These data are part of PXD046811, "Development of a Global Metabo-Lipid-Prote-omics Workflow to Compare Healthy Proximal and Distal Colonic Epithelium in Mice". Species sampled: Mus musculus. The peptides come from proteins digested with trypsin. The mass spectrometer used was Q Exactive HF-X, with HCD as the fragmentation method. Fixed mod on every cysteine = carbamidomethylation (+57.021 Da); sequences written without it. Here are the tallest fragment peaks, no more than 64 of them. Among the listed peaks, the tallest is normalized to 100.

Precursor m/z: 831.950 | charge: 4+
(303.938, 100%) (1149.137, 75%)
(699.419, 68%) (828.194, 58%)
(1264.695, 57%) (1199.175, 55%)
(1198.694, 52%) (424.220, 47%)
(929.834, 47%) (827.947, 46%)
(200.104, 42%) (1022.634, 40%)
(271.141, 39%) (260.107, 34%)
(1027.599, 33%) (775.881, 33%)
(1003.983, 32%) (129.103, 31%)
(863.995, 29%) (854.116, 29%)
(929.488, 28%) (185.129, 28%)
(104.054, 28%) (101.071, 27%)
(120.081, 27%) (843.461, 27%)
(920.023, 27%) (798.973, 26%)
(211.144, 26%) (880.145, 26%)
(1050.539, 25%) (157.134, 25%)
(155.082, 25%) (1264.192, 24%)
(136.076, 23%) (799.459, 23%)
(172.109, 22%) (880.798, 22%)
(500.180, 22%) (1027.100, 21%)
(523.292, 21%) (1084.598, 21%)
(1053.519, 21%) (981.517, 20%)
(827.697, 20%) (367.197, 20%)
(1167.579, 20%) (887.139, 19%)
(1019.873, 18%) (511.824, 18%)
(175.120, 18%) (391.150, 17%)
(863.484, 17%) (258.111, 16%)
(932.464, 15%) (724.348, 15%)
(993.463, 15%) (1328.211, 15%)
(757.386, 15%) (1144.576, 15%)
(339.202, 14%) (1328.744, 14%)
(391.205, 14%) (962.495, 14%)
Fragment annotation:
175.12	y1 +R
699.42	y6
1022.63	y9 +PLL
511.82	y9 2+
798.97	y14 2+
863.48	y15 2+ +E
920.02	y16 2+ +I
1027.10	y18 2+ +TL
1084.60	y19 2+ +D
1149.14	y20 2+ +E
799.46	y21 3+ +V
1264.19	y22 2+ +M
1328.21	y23 2+ +Q
367.20	b4
424.22	b5 +G
523.29	b6 +V
155.08	a2
339.20	a4
827.70	precursor-NH3 4+
101.07	Imm-Q
104.05	Imm-M
827.95	precursor-NH3 4+ M+1
828.19	precursor-NH3 4+ M+2
1027.60	y18 2+ M+1
1264.70	y22 2+ M+1
Candidates:
* [-17.0265]-QAALGVM[+15.9949]QMVEDTLIEHAHTKPLLPSQLVR 75%
* [-17.0265]-QAALGVMQM[+15.9949]VEDTLIEHAHTKPLLPSQLVR 15%
The fragments leave the site open.
Source protein: Insulin-degrading enzyme (Ide, Q9JHR7)
Protein positions: 736-765
Protein's organism: Mus musculus